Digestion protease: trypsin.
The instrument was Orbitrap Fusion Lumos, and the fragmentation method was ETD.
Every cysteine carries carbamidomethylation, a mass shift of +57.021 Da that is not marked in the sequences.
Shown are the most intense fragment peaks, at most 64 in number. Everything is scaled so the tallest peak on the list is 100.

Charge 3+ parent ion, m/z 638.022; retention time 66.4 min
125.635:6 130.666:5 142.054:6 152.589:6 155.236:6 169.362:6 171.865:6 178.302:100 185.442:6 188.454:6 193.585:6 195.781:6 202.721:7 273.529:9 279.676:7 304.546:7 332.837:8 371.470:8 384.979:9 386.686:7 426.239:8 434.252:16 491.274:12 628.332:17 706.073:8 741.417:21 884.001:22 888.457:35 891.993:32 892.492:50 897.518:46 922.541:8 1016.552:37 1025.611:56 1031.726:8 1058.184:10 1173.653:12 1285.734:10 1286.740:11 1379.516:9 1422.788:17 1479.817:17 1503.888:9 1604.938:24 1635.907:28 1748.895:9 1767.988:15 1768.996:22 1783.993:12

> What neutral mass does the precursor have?
Mass (neutral) 1911.044 Da, computed as (m/z − 1.00728) × 3.

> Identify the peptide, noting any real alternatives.
* EYTINIHKRIHGVGFK - almost certain, 99%

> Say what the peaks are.
434.252 = z4, 491.274 = z5, 628.332 = z6, 741.417 = z7, 884.001 = z15(2+), 888.457 = c7, 891.993 = c15(2+), 892.492 = c15(2+) isotope, 897.518 = z8, 1016.552 = c8, 1025.611 = z9, 1285.734 = c10, 1286.740 = c10 isotope, 1422.788 = c11, 1479.817 = c12, 1503.888 = z13+H, 1604.938 = z14+H, 1635.907 = c14